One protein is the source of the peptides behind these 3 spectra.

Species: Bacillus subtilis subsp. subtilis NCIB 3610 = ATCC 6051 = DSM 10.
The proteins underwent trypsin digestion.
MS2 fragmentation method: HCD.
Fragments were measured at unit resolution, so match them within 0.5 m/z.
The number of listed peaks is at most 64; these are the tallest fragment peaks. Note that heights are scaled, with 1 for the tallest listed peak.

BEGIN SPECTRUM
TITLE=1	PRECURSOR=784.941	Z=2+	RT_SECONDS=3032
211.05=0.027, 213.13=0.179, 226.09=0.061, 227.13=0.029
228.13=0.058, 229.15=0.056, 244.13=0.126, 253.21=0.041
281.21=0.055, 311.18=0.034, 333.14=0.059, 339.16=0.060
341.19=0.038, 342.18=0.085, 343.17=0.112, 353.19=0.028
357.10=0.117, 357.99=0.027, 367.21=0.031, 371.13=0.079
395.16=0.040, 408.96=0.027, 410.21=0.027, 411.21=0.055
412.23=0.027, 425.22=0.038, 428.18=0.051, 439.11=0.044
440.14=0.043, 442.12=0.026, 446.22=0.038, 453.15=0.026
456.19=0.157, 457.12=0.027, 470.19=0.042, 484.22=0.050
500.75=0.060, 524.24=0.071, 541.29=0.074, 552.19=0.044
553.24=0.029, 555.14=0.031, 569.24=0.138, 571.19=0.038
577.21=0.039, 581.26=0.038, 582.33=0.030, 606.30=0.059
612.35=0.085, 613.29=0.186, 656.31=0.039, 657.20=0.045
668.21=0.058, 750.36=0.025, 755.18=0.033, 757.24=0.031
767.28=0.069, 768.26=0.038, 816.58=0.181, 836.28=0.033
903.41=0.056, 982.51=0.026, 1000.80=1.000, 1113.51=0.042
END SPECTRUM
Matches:
1) LVENLPSPLC(cam)ISVK (99%)
Annotated peaks:
213.13: b2
228.13: y2-H2O
333.14: y3
342.18: b3
439.11: b4-NH3
446.22: y4
456.19: b4
457.12: b4 M+1
500.75: y9²⁺
541.29: a5
552.19: b5-NH3
569.24: b5
606.30: y5
816.58: y7
903.41: y8
982.51: y9-H2O
1000.80: y9
1113.51: y10

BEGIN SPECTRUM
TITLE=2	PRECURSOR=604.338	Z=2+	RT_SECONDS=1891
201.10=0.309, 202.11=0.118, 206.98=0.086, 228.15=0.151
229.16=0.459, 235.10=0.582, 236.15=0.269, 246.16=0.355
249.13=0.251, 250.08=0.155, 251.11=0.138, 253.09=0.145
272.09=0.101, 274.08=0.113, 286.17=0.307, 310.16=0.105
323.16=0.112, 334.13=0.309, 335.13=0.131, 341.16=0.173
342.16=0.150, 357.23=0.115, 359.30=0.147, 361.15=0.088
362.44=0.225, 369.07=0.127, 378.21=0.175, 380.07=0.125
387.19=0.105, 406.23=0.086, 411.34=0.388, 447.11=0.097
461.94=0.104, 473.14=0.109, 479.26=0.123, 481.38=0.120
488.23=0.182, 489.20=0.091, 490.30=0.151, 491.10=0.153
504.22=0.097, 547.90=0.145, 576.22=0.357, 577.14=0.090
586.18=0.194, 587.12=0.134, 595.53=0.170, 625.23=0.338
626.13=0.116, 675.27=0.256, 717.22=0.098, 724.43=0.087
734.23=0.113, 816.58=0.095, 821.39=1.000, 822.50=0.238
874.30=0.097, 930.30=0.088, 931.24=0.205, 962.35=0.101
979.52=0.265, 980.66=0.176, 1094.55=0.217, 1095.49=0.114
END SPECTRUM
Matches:
1) LDGTPVHLEVK (99%)
Annotated peaks:
201.10: a2
228.15: y2-H2O
229.16: b2
246.16: y2
286.17: b3
357.23: y3-H2O
369.07: b4-H2O
387.19: b4
411.34: y7²⁺
461.94: y8²⁺
488.23: y4
490.30: y9²⁺
547.90: y10²⁺
595.53: precursor-H2O²⁺
625.23: y5
626.13: y5 M+1
724.43: y6
821.39: y7
822.50: y7 M+1
962.35: b9
979.52: y9
980.66: y9 M+1
1094.55: y10
1095.49: y10 M+1

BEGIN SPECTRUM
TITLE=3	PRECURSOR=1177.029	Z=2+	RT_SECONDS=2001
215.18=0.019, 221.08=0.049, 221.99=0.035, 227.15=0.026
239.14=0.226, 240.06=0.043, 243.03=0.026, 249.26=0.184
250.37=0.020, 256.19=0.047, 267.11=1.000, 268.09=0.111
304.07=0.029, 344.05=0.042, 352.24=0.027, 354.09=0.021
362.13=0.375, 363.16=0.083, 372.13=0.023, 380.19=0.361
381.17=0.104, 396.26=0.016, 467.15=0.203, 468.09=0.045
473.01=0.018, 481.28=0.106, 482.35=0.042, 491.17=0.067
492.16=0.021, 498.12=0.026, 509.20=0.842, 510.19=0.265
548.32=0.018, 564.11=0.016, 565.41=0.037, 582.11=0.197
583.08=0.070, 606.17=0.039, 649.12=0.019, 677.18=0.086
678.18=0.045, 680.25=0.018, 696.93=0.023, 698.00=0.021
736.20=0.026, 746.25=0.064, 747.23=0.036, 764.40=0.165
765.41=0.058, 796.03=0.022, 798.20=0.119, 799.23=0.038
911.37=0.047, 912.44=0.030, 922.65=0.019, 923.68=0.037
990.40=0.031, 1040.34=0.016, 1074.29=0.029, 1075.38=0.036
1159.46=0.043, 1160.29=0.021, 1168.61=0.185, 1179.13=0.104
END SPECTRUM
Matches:
1) HEIEPASPESTTYITDDYER (99%)
Annotated peaks:
239.14: a2
267.11: b2
304.07: y2
352.24: a3
362.13: b3-H2O
363.16: b3-H2O M+1
380.19: b3
381.17: b3 M+1
467.15: y3
468.09: y3 M+1
481.28: a4
491.17: b4-H2O
509.20: b4
510.19: b4 M+1
582.11: y4
583.08: y4 M+1
606.17: b5
677.18: b6
678.18: b6 M+1
680.25: y5-NH3
746.25: b7-H2O
747.23: b7-H2O M+1
764.40: b7
765.41: b7 M+1
798.20: y6
799.23: y6 M+1
911.37: y7
912.44: y7 M+1
990.40: b9

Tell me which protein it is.
Sporulation kinase A (kinA, P16497).

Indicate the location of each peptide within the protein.
HEIEPASPESTTYITDDYER (128-147), LVENLPSPLCISVK (148-161), LDGTPVHLEVK (223-233).

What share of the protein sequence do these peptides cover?
7%, that is 45 of 606 residues.